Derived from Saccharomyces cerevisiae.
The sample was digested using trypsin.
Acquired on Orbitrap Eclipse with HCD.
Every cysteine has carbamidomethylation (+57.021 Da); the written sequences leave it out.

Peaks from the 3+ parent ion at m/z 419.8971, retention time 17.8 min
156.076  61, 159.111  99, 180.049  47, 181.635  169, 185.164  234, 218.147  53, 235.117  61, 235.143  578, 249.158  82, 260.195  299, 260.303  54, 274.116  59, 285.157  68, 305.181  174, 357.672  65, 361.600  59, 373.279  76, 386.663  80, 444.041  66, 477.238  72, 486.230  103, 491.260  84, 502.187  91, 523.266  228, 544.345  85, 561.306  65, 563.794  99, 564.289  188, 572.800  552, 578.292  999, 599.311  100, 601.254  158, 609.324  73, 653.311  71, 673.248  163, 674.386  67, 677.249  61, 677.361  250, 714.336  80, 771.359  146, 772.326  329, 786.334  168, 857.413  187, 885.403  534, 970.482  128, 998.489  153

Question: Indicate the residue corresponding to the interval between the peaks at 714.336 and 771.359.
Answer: That is a gap of 57.023, so it matches glycine (G) (residue mass 57.021).

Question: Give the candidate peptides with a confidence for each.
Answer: {"LVRDDDGNLIK": "99%"}

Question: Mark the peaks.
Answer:
572.80  y10++
885.40  b8
260.20  y2
185.16  a2
523.27  y9++
564.29  y10-NH3++
998.49  b9
771.36  b7
486.23  internal VRDD
599.31  b5
563.79  y10-H2O++
502.19  internal RDDD
544.35  y5
714.34  b6
373.28  y3
357.67  b6++
Probably mixed in: YVSWSAK (2+, m/z 420.71): y2 218.15, y3 305.18, y4 491.26, y5 578.29, y6 677.36